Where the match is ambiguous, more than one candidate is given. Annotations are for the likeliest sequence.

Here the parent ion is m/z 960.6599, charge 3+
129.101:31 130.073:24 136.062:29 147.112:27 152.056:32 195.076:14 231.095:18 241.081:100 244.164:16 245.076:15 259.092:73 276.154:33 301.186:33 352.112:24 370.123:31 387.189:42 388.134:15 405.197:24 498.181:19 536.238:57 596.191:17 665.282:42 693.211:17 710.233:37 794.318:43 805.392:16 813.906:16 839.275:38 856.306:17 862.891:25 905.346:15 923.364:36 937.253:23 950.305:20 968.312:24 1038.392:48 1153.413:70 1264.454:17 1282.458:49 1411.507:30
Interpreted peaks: 147.112 -> y1 +K, 276.154 -> y2 +E, 405.197 -> y3 +E, 536.238 -> y4 +M, 665.282 -> y5 +E, 794.318 -> y6 +E, 923.364 -> y7 +E, 1038.392 -> y8 +D, 1153.413 -> y9 +D, 1282.458 -> y10 +E, 1411.507 -> y11 +E, 129.101 -> y1-H2O, 387.189 -> y3-H2O, 905.346 -> y7-H2O, 1264.454 -> y10-H2O, 856.306 -> b8-H3PO4, 937.253 -> b8-NH3, 231.095 -> internal-EE-CO, 241.081 -> internal-EE-H2O, 245.076 -> internal-ED, 259.092 -> internal-EE, 370.123 -> internal-EEE-H2O, 388.134 -> internal-EEE
Shortlist:
#1 QDNDT[Phospho]GNEEQEEEEDDEEEMEEK	99%
Mods: phosphorylation on T5
Formula: C106H159N28O62PS
Calculated mass: 2878.9608 Da
Precursor mass error: -1.0 ppm
Backbone bonds with an ion: 11 of 22
Protein: Probable ATP-dependent RNA helicase DDX10 (DDX10, Q13206)

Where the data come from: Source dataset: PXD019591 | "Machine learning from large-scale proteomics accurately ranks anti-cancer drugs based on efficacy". The sample was prepared from Homo sapiens. Conditions of this sample: material: cancer cell line. The proteins had been digested by trypsin. The measurements were made on Q Exactive Plus.